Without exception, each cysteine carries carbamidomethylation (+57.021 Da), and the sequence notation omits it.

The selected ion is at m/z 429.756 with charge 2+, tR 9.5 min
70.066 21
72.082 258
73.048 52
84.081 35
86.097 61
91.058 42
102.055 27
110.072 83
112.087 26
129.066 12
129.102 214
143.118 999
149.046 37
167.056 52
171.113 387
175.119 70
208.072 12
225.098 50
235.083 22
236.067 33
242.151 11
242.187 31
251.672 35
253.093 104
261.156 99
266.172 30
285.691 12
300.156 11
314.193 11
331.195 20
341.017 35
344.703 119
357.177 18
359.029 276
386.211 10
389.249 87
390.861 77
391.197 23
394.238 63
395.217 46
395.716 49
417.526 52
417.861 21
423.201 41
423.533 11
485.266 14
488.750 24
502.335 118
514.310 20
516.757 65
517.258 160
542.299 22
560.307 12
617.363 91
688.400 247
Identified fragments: 72.082 = imm(V); 84.081 = imm(K-NH3); 86.097 = imm(L/I); 129.102 = y1-H2O+; 143.118 = a2+; 171.113 = b2+; 242.151 = b3+; 242.187 = int. IK; 251.672 = y5++; 261.156 = y3+; 300.156 = int. ADI; 344.703 = y7++; 357.177 = b4+; 389.249 = y4+; 394.238 = y8++; 502.335 = y5+; 617.363 = y6+; 688.400 = y7+
Leading candidate: AVADIKGGK (very high)
Mods: none
Formula: C37H67N11O12
Matched intensity: 63%
Backbone bonds with an ion: 6 of 8
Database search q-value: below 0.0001
Source protein: Large ribosomal subunit protein uL1 (rplA, Q0RRT5)
Taxon: Frankia alni
Neutral mass: 857.497 Da
Stretches of unproven order: G7-K9

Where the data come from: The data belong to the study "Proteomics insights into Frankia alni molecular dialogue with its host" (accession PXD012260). This sample is of Frankia alni ACN14a origin. Sample details: strain: ACN14a. Protein digestion was performed with trypsin. Acquired on Q Exactive.